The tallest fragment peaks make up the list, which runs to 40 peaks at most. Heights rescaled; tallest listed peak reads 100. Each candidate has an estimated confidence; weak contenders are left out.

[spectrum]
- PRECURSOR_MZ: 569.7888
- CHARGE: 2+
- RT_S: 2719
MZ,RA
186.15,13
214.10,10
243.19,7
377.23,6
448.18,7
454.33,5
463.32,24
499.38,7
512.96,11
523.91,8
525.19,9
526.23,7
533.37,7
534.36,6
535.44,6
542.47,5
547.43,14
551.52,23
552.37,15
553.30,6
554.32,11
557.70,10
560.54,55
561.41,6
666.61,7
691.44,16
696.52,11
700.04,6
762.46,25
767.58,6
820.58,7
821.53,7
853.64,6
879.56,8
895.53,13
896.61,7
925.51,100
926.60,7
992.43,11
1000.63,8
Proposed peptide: [+57.0215]-GVYAHYMLK (prob. 80%)
Neutral mass: 1137.563 Da
Annotation:
| m/z | ion |
|---|---|
| 554.32 | y4 |
| 691.44 | y5 |
| 762.46 | y6 |
| 925.51 | y7 |
| 463.32 | y7++ |
| 512.96 | y8++ |
| 214.10 | b2 |
| 377.23 | b3 |
| 448.18 | b4 |
| 879.56 | b7 |
| 992.43 | b8 |
| 243.19 | y2-NH3 |
| 186.15 | a2 |
| 560.54 | p-H2O++ |
| 926.60 | y7 iso1 |

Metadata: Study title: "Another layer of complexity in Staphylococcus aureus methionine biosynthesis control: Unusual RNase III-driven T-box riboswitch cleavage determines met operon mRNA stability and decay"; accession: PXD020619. Taxon: Staphylococcus aureus subsp. aureus str. Newman. The protease used was trypsin. The data were collected using CID fragmentation. Low-resolution MS/MS; allow 0.5 m/z on fragment masses.